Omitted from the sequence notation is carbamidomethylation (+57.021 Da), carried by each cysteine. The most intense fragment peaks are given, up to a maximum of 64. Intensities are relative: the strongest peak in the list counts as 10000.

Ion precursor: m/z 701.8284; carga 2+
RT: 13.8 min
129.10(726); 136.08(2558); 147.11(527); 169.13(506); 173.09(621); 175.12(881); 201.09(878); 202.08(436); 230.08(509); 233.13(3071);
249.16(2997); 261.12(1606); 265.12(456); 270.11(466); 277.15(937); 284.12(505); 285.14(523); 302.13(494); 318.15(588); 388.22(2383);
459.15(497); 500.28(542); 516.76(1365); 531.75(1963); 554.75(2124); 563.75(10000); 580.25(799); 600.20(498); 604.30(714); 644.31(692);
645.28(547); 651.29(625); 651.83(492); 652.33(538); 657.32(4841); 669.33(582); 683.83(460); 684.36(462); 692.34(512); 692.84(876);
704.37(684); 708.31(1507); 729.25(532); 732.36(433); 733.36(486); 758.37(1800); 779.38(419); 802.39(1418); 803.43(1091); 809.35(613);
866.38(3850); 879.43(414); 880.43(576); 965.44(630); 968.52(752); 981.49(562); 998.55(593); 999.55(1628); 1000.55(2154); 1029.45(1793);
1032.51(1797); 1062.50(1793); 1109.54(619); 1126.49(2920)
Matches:
* LYPYGTGAGM[+15.9949]GSGR (0.99)
PTMs: oxidation on M10
Calculated monoisotopic mass: 1401.6347 Da
Bonds covered: 9 of 13
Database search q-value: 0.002
Neutral mass: 1401.642 Da
Stretches of unproven order: G9-G13
Labelled peaks: 136.08: immonium Y | 175.12: y1 | 202.08: internal GSG | 233.13: internal YP-CO | 249.16: a2 | 261.12: internal YP | 277.15: b2 | 318.15: internal PYG | 531.75: y12-CH4SO^2 | 554.75: y12-H2O^2 | 563.75: y12^2 | 580.25: y6 | 644.31: y8-CH4SO | 645.28: y13^2 | 651.29: y7 | 708.31: y8 | 809.35: y9 | 866.38: y10 | 965.44: y11-CH4SO | 1029.45: y11 | 1062.50: y12-CH4SO | 1126.49: y12

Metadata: Species: Scophthalmus maximus. Recorded for this sample: material: liver lipid droplets; time: 48 hours post-injection; treatment: PBS injection (control). Cleaved with trypsin. Spectra were acquired by HCD fragmentation; the instrument was Q Exactive HF.